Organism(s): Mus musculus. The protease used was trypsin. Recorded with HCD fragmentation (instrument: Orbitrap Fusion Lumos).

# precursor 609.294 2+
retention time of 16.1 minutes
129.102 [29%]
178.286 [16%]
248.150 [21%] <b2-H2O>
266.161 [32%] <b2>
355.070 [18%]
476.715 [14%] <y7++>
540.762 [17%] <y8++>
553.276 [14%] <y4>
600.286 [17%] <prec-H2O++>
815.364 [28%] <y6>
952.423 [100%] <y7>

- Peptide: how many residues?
  Its length is 9 residues.

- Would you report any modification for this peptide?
  No, there is none to report.

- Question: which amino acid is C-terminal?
  It is arginine (R).

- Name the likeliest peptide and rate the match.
  HKHFDQSYR - 99%

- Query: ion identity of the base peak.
  That peak, m/z 952.423, is y7: the last 7 residues (HFDQSYR), charge 1+.